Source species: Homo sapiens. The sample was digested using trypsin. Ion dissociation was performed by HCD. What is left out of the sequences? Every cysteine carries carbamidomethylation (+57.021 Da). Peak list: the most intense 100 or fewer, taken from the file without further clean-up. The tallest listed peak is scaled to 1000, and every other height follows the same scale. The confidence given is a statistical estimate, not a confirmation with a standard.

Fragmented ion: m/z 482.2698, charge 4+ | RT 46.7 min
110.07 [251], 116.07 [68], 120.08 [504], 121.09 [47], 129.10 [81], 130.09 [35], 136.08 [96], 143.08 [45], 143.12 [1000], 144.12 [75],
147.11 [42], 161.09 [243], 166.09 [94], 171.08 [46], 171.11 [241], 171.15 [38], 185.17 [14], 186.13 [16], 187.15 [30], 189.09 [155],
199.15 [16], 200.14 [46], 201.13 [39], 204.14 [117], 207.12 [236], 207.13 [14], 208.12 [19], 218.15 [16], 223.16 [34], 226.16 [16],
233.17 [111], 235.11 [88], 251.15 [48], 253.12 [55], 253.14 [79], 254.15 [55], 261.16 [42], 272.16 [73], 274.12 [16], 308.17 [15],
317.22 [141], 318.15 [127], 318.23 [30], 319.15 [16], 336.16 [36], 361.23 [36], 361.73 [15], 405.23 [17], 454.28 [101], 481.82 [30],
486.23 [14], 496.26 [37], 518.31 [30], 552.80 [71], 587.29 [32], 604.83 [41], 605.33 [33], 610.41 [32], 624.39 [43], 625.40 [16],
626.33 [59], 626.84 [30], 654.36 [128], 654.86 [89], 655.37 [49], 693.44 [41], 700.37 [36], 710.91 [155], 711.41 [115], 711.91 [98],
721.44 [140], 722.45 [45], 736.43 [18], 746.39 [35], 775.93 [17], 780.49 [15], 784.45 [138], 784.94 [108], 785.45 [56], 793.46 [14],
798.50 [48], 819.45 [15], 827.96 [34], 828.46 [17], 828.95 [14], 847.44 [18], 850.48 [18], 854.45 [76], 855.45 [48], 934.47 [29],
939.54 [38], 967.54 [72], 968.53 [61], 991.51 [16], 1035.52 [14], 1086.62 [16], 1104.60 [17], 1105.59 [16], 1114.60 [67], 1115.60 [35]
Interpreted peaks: 147.11 y1+, 204.14 y2+, 317.22 y3+, 454.28 y4+, 624.39 y6+, 721.44 y7+, 361.23 y7++, 604.83 y11++, 654.36 y12++, 710.91 y13++, 784.45 y14++, 827.96 y15++, 171.11 b2+, 272.16 b3+, 552.80 b10++, 129.10 y1-H2O+, 130.09 y1-NH3+, 186.13 y2-H2O+, 775.93 y14-NH3++, 819.45 y15-NH3++, 254.15 b3-H2O+, 143.12 a2+, 161.09 TS-CO internal, 171.08 TS-H2O internal, 189.09 TS internal, 207.12 SF-CO internal, 223.16 LH-CO internal, 233.17 FL-CO internal, 235.11 SF internal, 251.15 LH internal, 261.16 FL internal, 308.17 GLH internal, 318.15 TSF-H2O internal, 336.16 TSF internal, 405.23 PGLH internal, 486.23 VDRD internal, 518.31 PGLHI internal, 110.07 imm H, 120.08 imm F, 121.09 imm F isotope, 144.12 a2+ isotope, 208.12 SF-CO internal isotope, 318.23 y3+ isotope, 319.15 TSF-H2O internal isotope, 361.73 y7++ isotope, 605.33 y11++ isotope, 625.40 y6+ isotope, 654.86 y12++ isotope, 655.37 y12++ 2nd isotope, 711.41 y13++ isotope, 711.91 y13++ 2nd isotope, 722.45 y7+ isotope, 784.94 y14++ isotope, 785.45 y14++ 2nd isotope, 828.46 y15++ isotope
Candidate: GITSFLVDRDTPGLHIGK (high)
PTMs: none
Precursor mass error: +6.8 ppm
Share of listed intensity explained: 77%
Cleavages seen: 13 of 17
Protein's organism: Homo sapiens
Precursor neutral mass: 1925.050 Da
Order taken from the database: G1-I2, D8-D10, G13-L14